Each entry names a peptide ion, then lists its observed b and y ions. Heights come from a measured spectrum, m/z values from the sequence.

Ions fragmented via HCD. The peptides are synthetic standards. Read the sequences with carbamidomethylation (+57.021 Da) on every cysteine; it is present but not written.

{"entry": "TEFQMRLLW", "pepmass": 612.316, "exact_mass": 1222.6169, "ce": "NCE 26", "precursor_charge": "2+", "x": [205.097,231.098,318.181,378.166,397.187,423.736,431.265,453.729,497.271,506.225,510.271,587.366,718.407,793.366,846.465,906.450,993.534,1019.534,1122.576], "y": [500,646,137,77,73,15,12,118,165,54,52,126,354,121,376,294,1000,633,39], "ion": ["y1","b2","y2","b3","b6++","y6++","y3","b7++","y7++","b4","b8++","y4","y5","b6","y6","b7","y7","b8","y8"]}

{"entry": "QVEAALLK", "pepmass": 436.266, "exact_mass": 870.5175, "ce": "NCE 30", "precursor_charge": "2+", "x": [147.113,222.663,228.134,260.197,357.177,372.237,373.281,444.318,499.251,515.355,612.335,644.398,725.419,743.466], "y": [623,16,61,658,5,7,303,375,13,577,18,1000,22,110], "ion": ["y1","y4++","b2","y2","b3","y7++","y3","y4","b5","y5","b6","y6","b7","y7"]}

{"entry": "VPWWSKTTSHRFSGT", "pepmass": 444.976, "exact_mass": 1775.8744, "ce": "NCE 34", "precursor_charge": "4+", "x": [120.066,177.087,197.128,331.830,352.677,396.193,404.205,411.187,446.717,497.241,527.592,537.274,559.943,561.289,567.289,604.805,605.804,697.844,704.347,790.884,791.379,892.427,993.475,1121.570,1208.602,1210.600], "y": [569,61,96,30,107,84,38,56,109,242,70,45,269,362,336,579,70,1000,369,395,873,521,668,157,279,65], "ion": ["y1","y2","b2","y9+++","y6++","y7++","b10+++","y4","y8++","y9++","y13+++","b9++","y14+++","y10++","y5","y11++","b10++","y12++","y6","y13++","y7","y8","y9","y10","y11","b10"]}

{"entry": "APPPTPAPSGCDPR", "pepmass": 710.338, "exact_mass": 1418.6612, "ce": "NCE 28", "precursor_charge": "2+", "x": [169.097,175.119,266.150,272.172,363.203,464.250,478.716,561.303,577.767,626.293,632.340,674.819,788.336,956.425,1057.473,1148.504,1154.526,1251.579], "y": [205,22,63,1000,8,46,14,3,13,412,22,207,36,132,26,281,163,356], "ion": ["b2","y1","b3","y2","b4","b5","y9++","b6","y11++","y12++","b7","y13++","y7","y9","y10","b12","y11","y12"]}

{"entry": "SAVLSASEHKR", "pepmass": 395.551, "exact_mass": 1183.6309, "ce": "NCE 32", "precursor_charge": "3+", "x": [159.076,175.119,303.214,328.677,364.196,407.712,440.273,464.254,513.788,656.347,727.385,745.373,814.417,927.501], "y": [630,807,150,193,259,799,200,475,117,516,412,52,1000,93], "ion": ["b2","y1","y2","y5++","y6++","y7++","y3","y8++","y9++","y5","y6","b8","y7","y8"]}

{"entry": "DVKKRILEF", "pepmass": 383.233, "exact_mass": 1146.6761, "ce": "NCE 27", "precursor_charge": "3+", "x": [166.086,215.103,314.200,403.250,427.285,467.298,491.806,516.832,627.394,677.398,805.493,853.562], "y": [985,86,54,12,274,233,1000,30,17,12,13,13], "ion": ["y1","b2","b5++","y6++","b7++","y7++","b8++","y8++","b5","y5","y6","b7"]}

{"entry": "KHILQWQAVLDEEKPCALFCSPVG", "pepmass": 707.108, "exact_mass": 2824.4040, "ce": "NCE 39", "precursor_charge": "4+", "x": [127.087,175.108,266.161,272.160,359.193,379.245,403.737,467.767,492.329,503.285,552.819,609.361,620.388,666.875,731.396,806.467,934.526,988.507,1005.563,1024.025,1104.631,1217.715], "y": [50,93,230,1000,72,326,106,307,175,651,373,115,256,101,100,277,180,100,332,201,384,99], "ion": ["b3+++","y2","b2","y3","y4","b3","b6++","b7++","b4","b8++","b9++","b10++","b5","b11++","b12++","b6","b7","b16++","b8","b17++","b9","b10"]}